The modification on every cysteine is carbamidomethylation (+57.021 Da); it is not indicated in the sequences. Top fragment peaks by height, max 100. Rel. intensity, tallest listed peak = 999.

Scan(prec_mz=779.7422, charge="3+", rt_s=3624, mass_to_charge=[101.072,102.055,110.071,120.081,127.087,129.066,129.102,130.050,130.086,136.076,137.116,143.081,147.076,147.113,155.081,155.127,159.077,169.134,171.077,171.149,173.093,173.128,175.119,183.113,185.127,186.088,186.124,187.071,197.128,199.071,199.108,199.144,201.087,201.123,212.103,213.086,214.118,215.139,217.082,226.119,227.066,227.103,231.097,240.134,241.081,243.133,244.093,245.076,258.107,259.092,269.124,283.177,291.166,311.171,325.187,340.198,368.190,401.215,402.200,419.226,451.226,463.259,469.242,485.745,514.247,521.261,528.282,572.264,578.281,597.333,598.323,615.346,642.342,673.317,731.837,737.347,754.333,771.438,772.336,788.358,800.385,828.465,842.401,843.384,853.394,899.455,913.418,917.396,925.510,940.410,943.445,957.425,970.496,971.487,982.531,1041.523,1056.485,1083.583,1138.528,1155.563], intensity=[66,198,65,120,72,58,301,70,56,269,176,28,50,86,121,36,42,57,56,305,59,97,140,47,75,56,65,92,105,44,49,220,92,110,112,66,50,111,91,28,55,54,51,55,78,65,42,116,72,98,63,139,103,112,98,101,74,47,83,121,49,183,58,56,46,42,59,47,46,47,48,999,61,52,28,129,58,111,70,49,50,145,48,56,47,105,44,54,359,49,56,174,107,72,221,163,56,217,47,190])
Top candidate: VVEGEKGAEAANVTGPGGVPVQGSK, probability 0.99
Matched intensity: 64% | Backbone bonds with an ion: 16 of 24 | Organism: Homo sapiens | Residues whose order the peaks leave open: E3-E5, G7-E9, G18-V19, P20-V21, G23-S24
Identified fragments:
615.346	y6
925.510	y10
171.149	a2
129.102	y1-H2O
982.531	y11
199.144	b2
1083.583	y12
102.055	immonium E
1155.563	b12
463.259	y10++
1041.523	b11
828.465	y9
419.226	y4
155.081	internal GP
311.171	internal PGGV
212.103	internal GPG
771.438	y8
201.123	internal VT
970.496	b10
197.128	internal VP
899.455	b9
291.166	y3
325.187	internal PVQ
173.128	internal VT-CO
187.071	internal EG
201.087	internal AE
147.113	y1
402.200	y4-NH3
127.087	internal GP-CO
258.107	internal GAE
101.072	immonium Q
186.124	internal KG
269.124	internal GPGG
642.342	b6
173.093	internal AE-CO
129.066	internal GA
469.242	internal PVQGS
169.134	internal VP-CO
485.745	b10++
130.086	y1-NH3
186.088	internal AN
214.118	internal NV
598.323	y6-NH3
183.113	internal VT-H2O
1138.528	b12-NH3
401.215	y4-H2O
597.333	y6-H2O
514.247	b5
578.281	b12++
159.077	internal TG
521.261	b11++
143.081	internal AA

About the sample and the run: Species: Homo sapiens. MS2 fragmentation method: HCD.